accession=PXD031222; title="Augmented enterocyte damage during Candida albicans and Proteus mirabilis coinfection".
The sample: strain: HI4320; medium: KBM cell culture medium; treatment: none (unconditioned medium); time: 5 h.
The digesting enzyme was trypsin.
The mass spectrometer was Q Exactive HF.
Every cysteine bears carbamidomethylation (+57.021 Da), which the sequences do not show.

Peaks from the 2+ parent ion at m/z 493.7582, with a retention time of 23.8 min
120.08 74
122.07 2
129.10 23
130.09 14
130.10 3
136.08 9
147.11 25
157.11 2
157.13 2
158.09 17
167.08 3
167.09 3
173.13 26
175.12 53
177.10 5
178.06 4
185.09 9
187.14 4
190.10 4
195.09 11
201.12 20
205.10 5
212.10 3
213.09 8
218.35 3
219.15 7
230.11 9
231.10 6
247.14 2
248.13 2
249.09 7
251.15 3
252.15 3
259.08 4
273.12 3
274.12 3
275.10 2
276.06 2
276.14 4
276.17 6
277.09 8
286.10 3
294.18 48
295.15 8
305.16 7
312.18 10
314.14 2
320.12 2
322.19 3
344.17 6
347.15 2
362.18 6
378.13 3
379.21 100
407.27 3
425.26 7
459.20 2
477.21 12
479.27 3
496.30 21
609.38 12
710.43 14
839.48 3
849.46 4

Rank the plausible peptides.
M(ox)ETIAIHR 99%

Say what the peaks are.
- y_1, 175.12
- y_4, 496.30
- y_1-NH3, 158.09
- y_6, 710.43
- y_5, 609.38
- y_2, 312.18
- b_2, 277.09
- b_2-CH4SO, 213.09
- y_2-NH3, 295.15
- a_2, 249.09
- y_3, 425.26
- b_2-H2O, 259.08
- int. AIH, 322.19
- y_4-NH3, 479.27
- y_7, 839.48
- b_3, 378.13
- y_1-H2O, 157.11
- b_3-CH4SO, 314.14